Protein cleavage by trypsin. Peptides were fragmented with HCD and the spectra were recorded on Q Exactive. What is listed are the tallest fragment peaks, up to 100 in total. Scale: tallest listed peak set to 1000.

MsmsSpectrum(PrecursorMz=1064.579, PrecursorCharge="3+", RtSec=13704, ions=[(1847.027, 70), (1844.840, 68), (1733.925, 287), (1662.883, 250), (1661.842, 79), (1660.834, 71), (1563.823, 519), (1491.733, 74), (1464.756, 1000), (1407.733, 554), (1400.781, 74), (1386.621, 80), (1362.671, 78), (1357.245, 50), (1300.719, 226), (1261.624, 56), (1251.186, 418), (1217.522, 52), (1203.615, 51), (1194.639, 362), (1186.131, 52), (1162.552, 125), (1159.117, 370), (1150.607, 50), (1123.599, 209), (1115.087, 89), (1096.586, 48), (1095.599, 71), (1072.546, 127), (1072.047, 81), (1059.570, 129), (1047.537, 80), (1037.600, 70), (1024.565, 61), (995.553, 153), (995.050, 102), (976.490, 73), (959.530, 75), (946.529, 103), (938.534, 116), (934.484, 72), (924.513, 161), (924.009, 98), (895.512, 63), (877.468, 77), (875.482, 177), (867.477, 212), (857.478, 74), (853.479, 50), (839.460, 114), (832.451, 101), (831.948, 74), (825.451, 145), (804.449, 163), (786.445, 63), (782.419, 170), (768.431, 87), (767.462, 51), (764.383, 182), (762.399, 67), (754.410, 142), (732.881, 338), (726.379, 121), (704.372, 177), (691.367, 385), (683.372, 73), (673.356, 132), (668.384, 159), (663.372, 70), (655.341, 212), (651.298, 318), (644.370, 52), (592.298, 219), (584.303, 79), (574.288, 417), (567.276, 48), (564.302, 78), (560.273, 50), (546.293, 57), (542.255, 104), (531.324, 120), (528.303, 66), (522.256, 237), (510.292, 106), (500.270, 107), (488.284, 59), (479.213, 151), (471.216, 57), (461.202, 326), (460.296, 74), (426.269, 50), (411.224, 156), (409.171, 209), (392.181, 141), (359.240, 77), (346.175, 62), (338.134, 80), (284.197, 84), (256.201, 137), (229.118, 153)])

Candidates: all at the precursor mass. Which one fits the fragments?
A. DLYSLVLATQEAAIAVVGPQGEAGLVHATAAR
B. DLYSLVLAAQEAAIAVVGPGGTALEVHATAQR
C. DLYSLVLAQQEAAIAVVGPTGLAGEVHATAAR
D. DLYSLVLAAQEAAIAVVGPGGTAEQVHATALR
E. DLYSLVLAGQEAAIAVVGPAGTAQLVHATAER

D fits best. b and y ions matched to peaks: 15 for A, 35 for B, 17 for C, 38 for D and 15 for E.

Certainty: very high
Marked peaks:
ion	m/z
y15	1464.756
y14	1407.733
y16	1563.823
y26++	1251.186
b5-H2O	574.288
b6	691.367
y24++	1159.117
y25++	1194.639
y15++	732.881
b4-H2O	461.202
y18	1733.925
y17	1662.883
y27++	1300.719
b5	592.298
y18++	867.477
y23++	1123.599
y14++	704.372
b8	875.482
y16++	782.419
b7	804.449
y19++ 13C	924.513
y6	668.384
b2	229.118
y21++ 13C	995.553
b4	479.213
b3	392.181
b6-H2O	673.356
y22++	1059.570
y5	531.324
b9	946.529
y21++	995.050
y17++ 13C	832.451
y19++	924.009
y23-NH3++	1115.087
int. VLA	284.197
a5	564.302
y3	359.240
y20++	959.530
y17++	831.948
y29++	1400.781
b8-H2O	857.478
y10	1095.599
y19	1847.027
a6	663.372
b7-H2O	786.445
y8	895.512
y9	1024.565
y25-NH3++	1186.131
y7	767.462
b11	1203.615
y24-NH3++	1150.607
y28++	1357.245